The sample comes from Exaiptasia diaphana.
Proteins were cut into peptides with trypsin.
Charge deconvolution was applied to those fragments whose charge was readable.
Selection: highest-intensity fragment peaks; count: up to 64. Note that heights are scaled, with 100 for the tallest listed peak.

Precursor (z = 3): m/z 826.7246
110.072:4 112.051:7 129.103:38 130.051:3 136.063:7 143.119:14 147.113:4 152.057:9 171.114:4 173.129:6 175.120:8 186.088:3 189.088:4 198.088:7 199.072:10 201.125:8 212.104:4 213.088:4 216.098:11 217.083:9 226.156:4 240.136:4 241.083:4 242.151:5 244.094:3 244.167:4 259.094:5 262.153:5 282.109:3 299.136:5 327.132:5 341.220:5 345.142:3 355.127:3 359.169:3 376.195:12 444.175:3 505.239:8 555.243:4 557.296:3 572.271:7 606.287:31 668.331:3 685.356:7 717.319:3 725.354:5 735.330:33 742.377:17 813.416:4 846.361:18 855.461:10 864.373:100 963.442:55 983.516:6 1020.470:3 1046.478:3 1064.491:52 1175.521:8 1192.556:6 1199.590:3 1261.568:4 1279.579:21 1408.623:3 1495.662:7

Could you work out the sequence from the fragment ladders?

From precursor m/z 826.7246 and charge 3+, the neutral mass comes to 2477.152 Da.

From the C-terminus, the y series, with water plus one proton (19.018) as its origin:
y1 175.120: +156.102 = R
y2 262.153: +87.033 = S
y3 376.195: +114.042 = N
y4 505.239: +129.044 = E
y5 606.287: +101.048 = T
y6 735.330: +129.043 = E
y7 864.373: +129.043 = E
y8 963.442: +99.069 = V
y9 1064.491: +101.049 = T
y10 1192.556: +128.065 = Q
y11 1279.579: +87.023 = S
y12 1408.623: +129.044 = E
y13 1495.662: +87.039 = S
From the final y ion to the full peptide (MH+): 982.50 = residues not identified by this step

Reading the b ions from the N-terminus, with a proton (1.007) as the start:
b2 171.114: +170.107 = possibly A + V, or G + L/I
b? 557.296: +386.182 = residues not identified by this step
b? 742.377: +185.081 = possibly A + N, or G + Q
b? 855.461: +113.084 = L/I
b? 983.516: +128.055 = Q
b? 1199.590: +216.074 = possibly C + L/I, or D + T, or E + S

Putting the steps together: [gap 170.107][gap 386.182][gap 185.081]LQSESQTVEETENSR. This is not a full sequence. I and L are not distinguished.

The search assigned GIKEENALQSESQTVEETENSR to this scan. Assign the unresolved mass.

The gap of 170.107 is GI, calculated 170.106.
The gap of 386.182 is KEE, calculated 386.180.
The gap of 185.081 is NA, calculated 185.080.
Peptide mass: 2477.152 Da (calculated).

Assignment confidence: firm, 99%
Peak assignments: [(175.120, "y1 +R"), (262.153, "y2 +S"), (376.195, "y3 +N"), (505.239, "y4 +E"), (606.287, "y5 +T"), (735.330, "y6 +E"), (864.373, "y7 +E"), (963.442, "y8 +V"), (1064.491, "y9 +T"), (1192.556, "y10 +Q"), (1279.579, "y11 +S"), (1408.623, "y12 +E"), (1495.662, "y13 +S"), (171.114, "b2 +GI"), (557.296, "b5 +KEE"), (742.377, "b7 +NA"), (855.461, "b8 +L"), (983.516, "b9 +Q"), (1199.590, "b11 +SE"), (359.169, "y3-17"), (717.319, "y6-18"), (846.361, "y7-18"), (1046.478, "y9-18"), (1175.521, "y10-17"), (1261.568, "y11-18"), (725.354, "b7-17"), (143.119, "a2"), (173.129, "int(TV-28)"), (186.088, "int(NA)"), (189.088, "int(SE-28)"), (198.088, "int(QS-18)"), (199.072, "int(SE-18)"), (201.125, "int(TV)"), (216.098, "int(QS)"), (217.083, "int(SE)"), (241.083, "int(EE-18)"), (242.151, "int(LQ)"), (244.094, "int(EN)"), (259.094, "int(EE)"), (327.132, "int(QSE-18)"), (345.142, "int(QSE)"), (444.175, "int(EENA)")]